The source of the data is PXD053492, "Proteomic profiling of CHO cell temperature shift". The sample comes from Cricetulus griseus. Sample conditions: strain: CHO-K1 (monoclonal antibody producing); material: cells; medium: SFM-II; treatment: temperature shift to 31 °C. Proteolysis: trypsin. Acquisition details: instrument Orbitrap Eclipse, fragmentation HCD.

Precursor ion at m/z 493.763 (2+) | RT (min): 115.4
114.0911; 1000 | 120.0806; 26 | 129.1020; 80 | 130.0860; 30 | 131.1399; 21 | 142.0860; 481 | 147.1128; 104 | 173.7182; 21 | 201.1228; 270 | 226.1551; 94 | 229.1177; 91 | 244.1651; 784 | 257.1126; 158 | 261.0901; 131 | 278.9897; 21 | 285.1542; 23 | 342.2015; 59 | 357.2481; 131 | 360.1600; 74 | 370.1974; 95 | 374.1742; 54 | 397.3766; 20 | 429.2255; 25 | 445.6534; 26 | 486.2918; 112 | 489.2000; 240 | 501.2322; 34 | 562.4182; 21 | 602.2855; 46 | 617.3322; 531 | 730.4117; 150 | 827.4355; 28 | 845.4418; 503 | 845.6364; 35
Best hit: (ac)-VDIMELPK
Match confidence: confident
Bonds covered: 7 of 7
Protein match: Replication protein A 14 kDa subunit (Rpa3, G3HJH9)
Location: 2-9
Neutral mass: 985.511 Da
Peaks accounted for:
- 147.11: y1
- 244.17: y2
- 357.25: y3
- 486.29: y4
- 617.33: y5
- 730.41: y6
- 845.44: y7
- 142.09: b1
- 257.11: b2
- 370.20: b3
- 501.23: b4
- 129.10: y1-H2O
- 130.09: y1-NH3
- 226.16: y2-H2O
- 827.44: y7-H2O
- 114.09: a1
- 229.12: a2
- 342.20: a3
- 261.09: int. ME
- 360.16: int. DIM
- 374.17: int. IME
- 489.20: int. DIME